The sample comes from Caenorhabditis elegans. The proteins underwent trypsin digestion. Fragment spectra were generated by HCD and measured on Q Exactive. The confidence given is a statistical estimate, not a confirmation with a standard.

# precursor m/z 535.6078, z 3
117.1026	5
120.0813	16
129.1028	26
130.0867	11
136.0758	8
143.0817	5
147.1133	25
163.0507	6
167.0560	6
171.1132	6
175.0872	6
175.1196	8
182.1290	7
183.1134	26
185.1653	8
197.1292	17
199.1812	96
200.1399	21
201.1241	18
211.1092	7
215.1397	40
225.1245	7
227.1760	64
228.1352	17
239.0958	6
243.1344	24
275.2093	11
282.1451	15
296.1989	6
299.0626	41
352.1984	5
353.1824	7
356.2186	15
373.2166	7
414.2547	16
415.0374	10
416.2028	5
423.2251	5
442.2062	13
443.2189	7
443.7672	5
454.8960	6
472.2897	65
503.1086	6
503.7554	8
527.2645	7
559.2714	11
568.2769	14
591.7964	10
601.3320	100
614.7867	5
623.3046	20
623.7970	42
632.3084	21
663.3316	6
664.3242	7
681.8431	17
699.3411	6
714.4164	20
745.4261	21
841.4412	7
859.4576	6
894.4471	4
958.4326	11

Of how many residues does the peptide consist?
Its length is 13 residues.

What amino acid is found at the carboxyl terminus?
That is lysine (K).

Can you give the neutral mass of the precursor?
1603.802 Da, which is the difference m/z − 1.00728 multiplied by 3.

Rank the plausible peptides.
{"ELVQEM[Oxidation]NPPKFEK": "99%"}

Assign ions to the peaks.
147.1133 -> y1, 423.2251 -> y3, 745.4261 -> y6, 373.2166 -> y6++, 503.7554 -> y8++, 568.2769 -> y9++, 632.3084 -> y10++, 681.8431 -> y11++, 454.8960 -> y11+++, 243.1344 -> b2, 591.7964 -> b10++, 129.1028 -> y1-H2O, 130.0867 -> y1-NH3, 559.2714 -> y9-H2O++, 623.3046 -> y10-H2O++, 623.7970 -> y10-NH3++, 225.1245 -> b2-H2O, 215.1397 -> a2, 120.0813 -> imm(F)